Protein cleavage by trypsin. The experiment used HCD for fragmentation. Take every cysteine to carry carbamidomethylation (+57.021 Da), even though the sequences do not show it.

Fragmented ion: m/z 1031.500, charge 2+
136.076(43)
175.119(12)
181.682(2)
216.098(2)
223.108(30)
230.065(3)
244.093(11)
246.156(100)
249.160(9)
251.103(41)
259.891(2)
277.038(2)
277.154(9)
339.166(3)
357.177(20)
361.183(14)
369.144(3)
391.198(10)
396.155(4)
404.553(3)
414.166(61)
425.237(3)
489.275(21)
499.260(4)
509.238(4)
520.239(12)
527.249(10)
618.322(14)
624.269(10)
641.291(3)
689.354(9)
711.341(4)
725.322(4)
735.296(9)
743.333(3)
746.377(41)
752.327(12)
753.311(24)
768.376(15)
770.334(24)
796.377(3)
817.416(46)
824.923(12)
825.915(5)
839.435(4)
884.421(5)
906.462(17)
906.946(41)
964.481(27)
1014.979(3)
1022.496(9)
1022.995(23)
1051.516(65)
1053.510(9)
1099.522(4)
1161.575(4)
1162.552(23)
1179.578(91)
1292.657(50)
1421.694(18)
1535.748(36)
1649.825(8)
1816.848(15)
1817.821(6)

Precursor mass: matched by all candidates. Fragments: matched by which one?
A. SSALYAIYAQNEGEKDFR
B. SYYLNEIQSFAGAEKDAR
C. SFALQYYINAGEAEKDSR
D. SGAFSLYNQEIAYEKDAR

B: SYYLNEIQSFAGAEKDAR. Ion types: b and y; matched: 1 for A, 23 for B, 1 for C and 7 for D.

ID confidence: confident
Explained peaks:
175.119,y1
246.156,y2
361.183,y3
489.275,y4
618.322,y5
689.354,y6
746.377,y7
817.416,y8
964.481,y9
1051.516,y10
1179.578,y11
1292.657,y12
1421.694,y13
1535.748,y14
768.376,y14 2+
824.923,y15 2+
906.462,y16 2+
251.103,b2
414.166,b3
527.249,b4
641.291,b5
770.334,b6
1816.848,b16
1161.575,y11-H2O
1162.552,y11-NH3
396.155,b3-H2O
509.238,b4-H2O
624.269,b5-NH3
752.327,b6-H2O
753.311,b6-NH3
223.108,a2
1022.496,parent-H2O 2+
1022.995,parent-NH3 2+
216.098,int QS
244.093,int NE
249.160,int YL-CO
277.154,int YL
339.166,int LNE-H2O
357.177,int LNE
391.198,int YLN
520.239,int YLNE
136.076,Y immonium